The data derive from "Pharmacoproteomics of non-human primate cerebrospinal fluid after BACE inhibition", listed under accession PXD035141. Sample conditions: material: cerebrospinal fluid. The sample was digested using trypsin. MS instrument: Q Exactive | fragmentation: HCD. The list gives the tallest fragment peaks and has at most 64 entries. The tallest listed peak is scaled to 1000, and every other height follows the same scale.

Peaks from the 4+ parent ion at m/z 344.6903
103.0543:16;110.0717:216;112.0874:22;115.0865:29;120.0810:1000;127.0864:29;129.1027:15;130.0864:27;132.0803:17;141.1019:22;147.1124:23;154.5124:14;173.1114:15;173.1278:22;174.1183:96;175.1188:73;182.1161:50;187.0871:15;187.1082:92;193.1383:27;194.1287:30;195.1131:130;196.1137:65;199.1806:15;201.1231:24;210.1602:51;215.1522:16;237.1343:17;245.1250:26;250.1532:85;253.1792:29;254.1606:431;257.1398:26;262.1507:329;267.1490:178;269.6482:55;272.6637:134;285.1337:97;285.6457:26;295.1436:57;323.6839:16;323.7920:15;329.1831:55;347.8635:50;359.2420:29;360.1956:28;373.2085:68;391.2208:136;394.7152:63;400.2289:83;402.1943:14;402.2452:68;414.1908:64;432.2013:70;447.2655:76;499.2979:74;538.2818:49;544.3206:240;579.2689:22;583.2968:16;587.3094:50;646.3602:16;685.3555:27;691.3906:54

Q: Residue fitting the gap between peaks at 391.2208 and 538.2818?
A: The match is phenylalanine (F): gap 147.0610, residue mass 147.0684.

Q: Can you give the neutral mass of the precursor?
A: Mass (neutral) 1374.732 Da, computed as (m/z − 1.00728) × 4.

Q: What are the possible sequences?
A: RPHFFFPK(cam)SR (0.90)

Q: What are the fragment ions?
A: 175.1188 = y1, 262.1507 = y2, 447.2655 = y3, 544.3206 = y4, 272.6637 = y4(2+), 691.3906 = y5, 329.1831 = y7(3+), 254.1606 = b2, 391.2208 = b3, 196.1137 = b3(2+), 538.2818 = b4, 269.6482 = b4(2+), 685.3555 = b5, 245.1250 = y2-NH3, 237.1343 = b2-NH3, 373.2085 = b3-H2O, 187.1082 = b3-H2O(2+), 257.1398 = internal-HF-CO, 267.1490 = internal-FF-CO, 285.1337 = internal-HF, 295.1436 = internal-FF, 432.2013 = internal-HFF, 579.2689 = internal-HFFF, 110.0717 = Imm-H, 112.0874 = Imm-R-NH3, 120.0810 = Imm-F

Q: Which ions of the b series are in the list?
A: b2, b3, b4 and b5.

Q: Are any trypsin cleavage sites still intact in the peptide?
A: Count: 0.

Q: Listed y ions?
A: y1, y2, y3, y4, y5 and y7.